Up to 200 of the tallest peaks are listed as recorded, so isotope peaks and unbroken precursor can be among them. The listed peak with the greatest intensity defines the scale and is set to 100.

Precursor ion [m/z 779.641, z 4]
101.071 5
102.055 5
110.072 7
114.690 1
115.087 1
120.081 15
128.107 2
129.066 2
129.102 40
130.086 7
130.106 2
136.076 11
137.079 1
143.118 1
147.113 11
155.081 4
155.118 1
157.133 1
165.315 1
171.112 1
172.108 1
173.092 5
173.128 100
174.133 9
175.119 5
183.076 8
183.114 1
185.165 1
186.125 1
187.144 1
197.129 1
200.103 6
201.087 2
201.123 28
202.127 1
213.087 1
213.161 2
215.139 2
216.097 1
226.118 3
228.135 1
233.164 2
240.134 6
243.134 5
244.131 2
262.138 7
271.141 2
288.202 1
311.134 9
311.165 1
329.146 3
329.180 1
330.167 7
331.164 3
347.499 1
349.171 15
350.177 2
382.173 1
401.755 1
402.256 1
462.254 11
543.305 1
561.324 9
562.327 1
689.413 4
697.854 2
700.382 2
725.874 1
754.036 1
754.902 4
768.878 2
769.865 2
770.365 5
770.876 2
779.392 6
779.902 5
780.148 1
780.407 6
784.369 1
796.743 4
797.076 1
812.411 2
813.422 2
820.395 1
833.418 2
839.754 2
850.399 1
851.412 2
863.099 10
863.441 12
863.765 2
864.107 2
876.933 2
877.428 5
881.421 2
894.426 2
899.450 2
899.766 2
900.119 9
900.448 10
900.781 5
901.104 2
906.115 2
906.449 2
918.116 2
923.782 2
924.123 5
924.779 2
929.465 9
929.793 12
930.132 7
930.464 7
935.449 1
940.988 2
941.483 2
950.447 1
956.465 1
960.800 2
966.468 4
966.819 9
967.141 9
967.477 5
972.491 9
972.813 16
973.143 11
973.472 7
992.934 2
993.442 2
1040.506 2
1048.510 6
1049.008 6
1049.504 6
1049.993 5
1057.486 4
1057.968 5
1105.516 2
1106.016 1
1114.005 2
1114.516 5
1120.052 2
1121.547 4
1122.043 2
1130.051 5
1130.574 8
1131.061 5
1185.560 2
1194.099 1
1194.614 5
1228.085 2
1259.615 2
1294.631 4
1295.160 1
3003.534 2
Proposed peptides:
1. SLEAQAEKYSQKEDRYEEEIKVLSDK (near certain)
PTMs: none; Chemical formula: C134H215N35O50; Theoretical neutral mass: 3114.5357 Da; Matched intensity: 60%; Cleavages seen: 17 of 25; Measured neutral mass: 3114.535 Da; Residues whose order the peaks leave open: S1-L2, A4-Q5, A6-E7, S10-Q11, R15-E19
Fragment ions:
y1	147.113
y2	262.138
y3	349.171
y4	462.254
y5	561.324
y6	689.413
y7^2	401.755
y12^2	754.902
y13^2	812.411
y14^2	876.933
y15^2	940.988
y17^2	1048.510
y18^2	1130.051
y19^2	1194.099
y21^3	863.099
y23^3	929.465
y24^3	972.491
b2	201.123
b3	330.167
y1-H2O	129.102
y1-NH3	130.086
y2-H2O	244.131
y3-H2O	331.164
y5-H2O	543.305
y18-NH3^2	1121.547
b2-H2O	183.114
a2	173.128
AQ-CO internal	172.108
EA-CO internal	173.092
EA-H2O internal	183.076
VL-CO internal	185.165
AQ internal	200.103
EA internal	201.087
VL internal	213.161
LE-CO internal	215.139
SQ internal	216.097
LE internal	243.134
AQA internal	271.141
EAQ-H2O internal	311.134
EAQ internal	329.146
AEK internal	329.180
Imm-Q	101.071
Imm-E	102.055
Imm-Y	136.076
y1-H2O M+1	130.106
Imm-Y M+1	137.079
a2 M+1	174.133
b2 M+1	202.127
y3 M+1	350.177
y7^2 M+1	402.256
y5 M+1	562.327
y21^3 M+1	863.441
y14^2 M+1	877.428
y23^3 M+1	929.793
y23^3 M+2	930.132
y23^3 M+3	930.464
y15^2 M+1	941.483
y17^2 M+1	1049.008
y17^2 M+2	1049.504
y18-NH3^2 M+1	1122.043

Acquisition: The sample was sourced from Homo sapiens. Conditions of this sample: material: fibroblast cells; treatment: interleukin 1-beta; extract: nuclear protein fraction; method: data-dependent LC-MS/MS, Q Exactive, label-free. The digestion used trypsin. MS/MS fragmentation: HCD.